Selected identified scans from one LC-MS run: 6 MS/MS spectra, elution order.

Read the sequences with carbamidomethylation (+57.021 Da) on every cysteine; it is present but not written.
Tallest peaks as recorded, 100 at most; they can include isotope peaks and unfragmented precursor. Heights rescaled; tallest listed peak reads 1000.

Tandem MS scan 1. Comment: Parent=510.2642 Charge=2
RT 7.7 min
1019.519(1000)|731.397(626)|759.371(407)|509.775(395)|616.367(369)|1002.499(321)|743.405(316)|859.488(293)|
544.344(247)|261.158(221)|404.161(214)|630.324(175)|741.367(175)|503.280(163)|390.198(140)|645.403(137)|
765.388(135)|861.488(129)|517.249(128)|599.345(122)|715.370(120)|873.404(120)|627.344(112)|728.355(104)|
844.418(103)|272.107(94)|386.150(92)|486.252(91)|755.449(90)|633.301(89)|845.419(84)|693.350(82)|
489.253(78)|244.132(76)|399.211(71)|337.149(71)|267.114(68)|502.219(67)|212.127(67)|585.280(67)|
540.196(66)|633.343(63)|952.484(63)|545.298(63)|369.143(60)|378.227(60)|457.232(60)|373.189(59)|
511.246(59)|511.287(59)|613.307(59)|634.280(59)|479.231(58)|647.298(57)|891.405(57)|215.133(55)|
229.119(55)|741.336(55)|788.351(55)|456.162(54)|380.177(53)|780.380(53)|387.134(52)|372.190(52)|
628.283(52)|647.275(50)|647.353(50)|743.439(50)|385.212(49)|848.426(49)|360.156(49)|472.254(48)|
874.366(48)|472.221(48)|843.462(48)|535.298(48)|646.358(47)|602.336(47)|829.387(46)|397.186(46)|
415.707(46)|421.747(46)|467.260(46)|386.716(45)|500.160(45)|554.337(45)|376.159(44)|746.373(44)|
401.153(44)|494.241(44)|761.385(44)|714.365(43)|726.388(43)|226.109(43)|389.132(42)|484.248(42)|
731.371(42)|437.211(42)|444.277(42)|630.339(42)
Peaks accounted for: y2-NH3 244.132; y2 261.158; b2-NH3 272.107; y3-H2O 372.190; a3 376.159; b3-H2O 386.150; b3-NH3 387.134; y3 390.198; b3 404.161; b7^2 437.211; y4-NH3 486.252; a4 489.253; y4 503.280; b4 517.249; y5-NH3 599.345; a5 602.336; b5-NH3 613.307; y5 616.367; b5 630.324; y6-NH3 714.365; a6 731.371; y6 731.397; b6-H2O 741.367; b6 759.371; a7 845.419; y7 859.488; b7 873.404; precursor 1019.519
Match: CKDLLENK
Chance of being right: 99%

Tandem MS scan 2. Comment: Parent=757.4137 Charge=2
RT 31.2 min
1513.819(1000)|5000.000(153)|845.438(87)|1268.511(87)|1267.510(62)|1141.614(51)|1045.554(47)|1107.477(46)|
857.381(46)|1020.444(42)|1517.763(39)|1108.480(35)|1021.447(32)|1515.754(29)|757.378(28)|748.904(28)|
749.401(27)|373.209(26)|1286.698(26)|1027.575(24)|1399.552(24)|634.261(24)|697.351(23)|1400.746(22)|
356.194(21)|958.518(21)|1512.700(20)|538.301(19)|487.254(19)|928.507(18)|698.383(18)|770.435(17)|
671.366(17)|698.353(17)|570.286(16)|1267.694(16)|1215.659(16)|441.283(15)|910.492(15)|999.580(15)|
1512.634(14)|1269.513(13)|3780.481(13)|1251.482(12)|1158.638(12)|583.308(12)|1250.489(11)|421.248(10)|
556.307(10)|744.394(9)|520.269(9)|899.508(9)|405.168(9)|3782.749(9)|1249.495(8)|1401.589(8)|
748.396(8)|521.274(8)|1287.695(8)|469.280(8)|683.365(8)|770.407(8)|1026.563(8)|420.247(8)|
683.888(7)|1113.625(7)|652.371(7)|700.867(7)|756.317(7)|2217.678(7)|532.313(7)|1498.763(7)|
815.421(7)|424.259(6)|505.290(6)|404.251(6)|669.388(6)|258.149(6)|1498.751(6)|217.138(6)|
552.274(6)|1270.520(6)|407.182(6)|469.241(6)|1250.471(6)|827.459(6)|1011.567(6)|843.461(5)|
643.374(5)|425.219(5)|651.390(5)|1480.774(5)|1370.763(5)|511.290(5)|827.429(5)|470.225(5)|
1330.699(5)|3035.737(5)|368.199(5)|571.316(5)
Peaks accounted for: y2-H2O 258.149; y3 373.209; y4-H2O 469.241; y4-NH3 470.225; y4 487.254; b10-H2O^2 505.290; b11^2 571.316; a6 643.374; b6 671.366; y7 744.394; precursor-NH3^2 748.904; precursor-NH3^2+i 749.401; b7 770.435; b8 827.459; y8 843.461; b9-H2O 910.492; b9 928.507; a10 999.580; b10 1027.575; a11 1113.625; b11 1141.614; precursor 1513.819
Match: RLACGIVGTVNPEK
Chance of being right: 90%

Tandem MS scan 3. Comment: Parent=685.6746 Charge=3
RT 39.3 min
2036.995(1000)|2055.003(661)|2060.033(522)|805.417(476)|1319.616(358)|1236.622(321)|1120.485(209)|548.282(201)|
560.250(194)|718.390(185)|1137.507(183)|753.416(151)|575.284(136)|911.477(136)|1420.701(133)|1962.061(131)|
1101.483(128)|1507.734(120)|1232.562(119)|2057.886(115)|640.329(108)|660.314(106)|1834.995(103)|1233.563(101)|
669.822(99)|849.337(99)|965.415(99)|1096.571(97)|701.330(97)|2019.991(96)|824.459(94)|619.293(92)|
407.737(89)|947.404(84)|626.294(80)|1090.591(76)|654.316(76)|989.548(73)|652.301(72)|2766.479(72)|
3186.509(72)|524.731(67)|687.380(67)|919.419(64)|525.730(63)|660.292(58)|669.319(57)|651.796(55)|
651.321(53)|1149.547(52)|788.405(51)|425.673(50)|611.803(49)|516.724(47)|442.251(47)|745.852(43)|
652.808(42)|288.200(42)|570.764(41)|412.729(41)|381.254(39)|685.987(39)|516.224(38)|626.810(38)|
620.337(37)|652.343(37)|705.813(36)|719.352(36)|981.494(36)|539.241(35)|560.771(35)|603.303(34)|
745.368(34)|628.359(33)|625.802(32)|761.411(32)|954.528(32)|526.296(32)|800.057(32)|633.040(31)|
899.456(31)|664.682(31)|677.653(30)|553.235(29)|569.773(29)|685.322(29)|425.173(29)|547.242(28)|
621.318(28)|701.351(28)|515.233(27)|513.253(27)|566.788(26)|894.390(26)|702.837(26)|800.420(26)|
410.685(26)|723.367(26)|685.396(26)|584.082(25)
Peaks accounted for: b7-NH3^2 425.173; b9-H2O^2 524.731; y4 548.282; b10-H2O^2 560.250; b11^2 625.802; b12-H2O^2 660.314; b12^2 669.319; y6 718.390; b14-H2O^2 745.368; b14-NH3^2 745.852; y7-NH3 788.405; y7 805.417; b7-NH3 849.337; y16^2 899.456; b8-H2O 947.404; b8 965.415; y9 989.548; y10 1090.591; b10-NH3 1120.485; b10 1137.507; b12-H2O 1319.616; b14 1507.734; precursor 2055.003
Match: QENYHGHVTALSVAPEFR
Chance of being right: 90%

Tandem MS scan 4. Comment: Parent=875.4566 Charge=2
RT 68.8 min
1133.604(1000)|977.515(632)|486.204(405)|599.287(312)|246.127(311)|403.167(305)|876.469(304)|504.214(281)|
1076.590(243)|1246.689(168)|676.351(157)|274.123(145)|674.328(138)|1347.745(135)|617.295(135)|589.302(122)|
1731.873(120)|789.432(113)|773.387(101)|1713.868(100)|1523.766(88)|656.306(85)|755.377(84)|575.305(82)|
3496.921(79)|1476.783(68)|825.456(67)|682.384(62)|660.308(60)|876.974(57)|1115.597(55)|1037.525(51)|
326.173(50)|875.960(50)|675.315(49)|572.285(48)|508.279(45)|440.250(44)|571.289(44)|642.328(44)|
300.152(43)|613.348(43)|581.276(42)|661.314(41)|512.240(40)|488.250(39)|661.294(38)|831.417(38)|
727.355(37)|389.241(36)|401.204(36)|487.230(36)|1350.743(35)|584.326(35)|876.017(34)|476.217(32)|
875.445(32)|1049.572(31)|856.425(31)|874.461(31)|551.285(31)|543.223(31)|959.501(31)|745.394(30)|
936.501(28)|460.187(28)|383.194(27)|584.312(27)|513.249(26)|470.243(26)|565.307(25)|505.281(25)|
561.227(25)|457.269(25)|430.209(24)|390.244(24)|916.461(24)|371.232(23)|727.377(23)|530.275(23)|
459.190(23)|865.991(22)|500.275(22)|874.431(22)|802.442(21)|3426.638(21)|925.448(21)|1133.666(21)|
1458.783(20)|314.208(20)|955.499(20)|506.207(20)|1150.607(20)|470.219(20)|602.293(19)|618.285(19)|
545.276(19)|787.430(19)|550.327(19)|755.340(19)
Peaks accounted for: a2 246.127; b2 274.123; y3-H2O 371.232; y3 389.241; ETLG internal 401.204; b3 403.167; IETL internal 457.269; a4 476.217; b4-H2O 486.204; b4 504.214; y10-NH3^2 530.275; y5 575.305; a5 589.302; b5-H2O 599.287; b5 617.295; b6-H2O 656.306; b6 674.328; y6 676.351; a7 745.394; b7-H2O 755.377; b7 773.387; y7 789.432; b8-H2O 856.425; y9-H2O 959.501; y9 977.515; y10 1076.590; y11-H2O 1115.597; y11 1133.604; y12 1246.689; y13 1347.745; y14-H2O 1458.783; y14 1476.783
Match: CIETLGVTSLTADELK
Chance of being right: 99%

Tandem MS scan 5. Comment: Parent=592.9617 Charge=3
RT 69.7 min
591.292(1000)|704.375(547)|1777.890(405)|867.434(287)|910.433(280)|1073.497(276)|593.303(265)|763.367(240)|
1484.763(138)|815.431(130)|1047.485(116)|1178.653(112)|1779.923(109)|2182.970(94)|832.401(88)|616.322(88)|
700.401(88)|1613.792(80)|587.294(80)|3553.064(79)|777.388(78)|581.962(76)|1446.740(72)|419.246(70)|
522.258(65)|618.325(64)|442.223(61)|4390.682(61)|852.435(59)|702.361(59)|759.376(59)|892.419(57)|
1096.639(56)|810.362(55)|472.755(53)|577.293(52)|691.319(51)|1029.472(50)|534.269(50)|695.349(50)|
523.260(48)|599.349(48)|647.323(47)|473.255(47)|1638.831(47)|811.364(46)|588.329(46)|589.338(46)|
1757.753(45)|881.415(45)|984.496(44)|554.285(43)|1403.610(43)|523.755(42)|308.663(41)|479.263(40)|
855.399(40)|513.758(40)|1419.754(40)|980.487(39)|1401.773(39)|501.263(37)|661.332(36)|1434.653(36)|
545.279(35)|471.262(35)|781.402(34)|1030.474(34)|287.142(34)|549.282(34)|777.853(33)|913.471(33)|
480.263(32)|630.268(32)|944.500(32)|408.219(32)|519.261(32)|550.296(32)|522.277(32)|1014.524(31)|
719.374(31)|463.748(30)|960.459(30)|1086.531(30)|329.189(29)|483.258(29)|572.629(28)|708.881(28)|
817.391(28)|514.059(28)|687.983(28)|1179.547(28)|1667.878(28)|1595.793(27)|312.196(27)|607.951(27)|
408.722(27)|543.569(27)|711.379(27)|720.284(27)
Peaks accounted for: y5-H2O^2 287.142; y3 419.246; y4 534.269; b5 577.293; precursor-NH3^3 587.294; y5 591.292; y6 704.375; b7 763.367; y7 867.434; b8-H2O 892.419; b8 910.433; y8 1014.524; b9 1073.497; y13 1484.763; y14-H2O 1595.793; y14 1613.792
Match: YEGKVDAFYIGDMLR
Chance of being right: 99%

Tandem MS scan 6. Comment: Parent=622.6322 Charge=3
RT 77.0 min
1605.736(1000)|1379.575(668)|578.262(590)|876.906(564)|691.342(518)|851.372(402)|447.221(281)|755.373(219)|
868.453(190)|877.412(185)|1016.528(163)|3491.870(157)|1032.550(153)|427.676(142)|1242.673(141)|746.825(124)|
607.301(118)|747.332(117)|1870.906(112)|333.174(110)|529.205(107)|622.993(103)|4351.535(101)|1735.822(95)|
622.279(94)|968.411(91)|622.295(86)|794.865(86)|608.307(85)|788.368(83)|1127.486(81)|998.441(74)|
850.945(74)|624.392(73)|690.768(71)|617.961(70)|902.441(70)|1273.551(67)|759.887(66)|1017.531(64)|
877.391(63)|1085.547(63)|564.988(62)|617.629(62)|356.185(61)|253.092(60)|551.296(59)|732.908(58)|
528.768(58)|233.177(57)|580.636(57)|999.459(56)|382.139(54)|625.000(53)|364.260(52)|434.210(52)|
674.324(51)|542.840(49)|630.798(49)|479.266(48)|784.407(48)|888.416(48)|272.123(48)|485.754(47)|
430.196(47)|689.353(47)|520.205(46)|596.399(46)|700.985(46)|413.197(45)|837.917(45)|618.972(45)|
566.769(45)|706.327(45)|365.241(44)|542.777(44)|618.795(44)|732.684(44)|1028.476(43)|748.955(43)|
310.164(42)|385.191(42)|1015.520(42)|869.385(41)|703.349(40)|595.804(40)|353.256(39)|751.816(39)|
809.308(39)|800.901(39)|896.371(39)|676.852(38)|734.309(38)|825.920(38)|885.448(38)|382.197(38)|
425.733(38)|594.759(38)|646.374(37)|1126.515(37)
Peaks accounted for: HD internal 253.092; y3 333.174; y4-NH3 430.196; y4 447.221; HDEF internal 529.205; y5 578.262; b5 624.392; y6-NH3 674.324; y6 691.342; y12^2 746.825; y12^2+i 747.332; y13-NH3^2 794.865; y7 851.372; b7 868.453; y14^2 876.906; y14^2+i 877.412; y8 998.441; b8 1015.520; y9 1127.486; y11 1379.575; y13 1605.736
Match: LFLLHDEFCLMNADK
Chance of being right: 90%

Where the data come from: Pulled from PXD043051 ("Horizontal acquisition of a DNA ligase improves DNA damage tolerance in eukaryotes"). Sample from Adineta vaga. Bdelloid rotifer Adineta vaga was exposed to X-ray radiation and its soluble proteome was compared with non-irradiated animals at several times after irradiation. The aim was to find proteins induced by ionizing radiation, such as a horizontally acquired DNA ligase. Conditions of this sample: material: whole animal soluble protein extract. Peptides were produced with trypsin as the protease. Analysis was carried out on timsTOF Pro.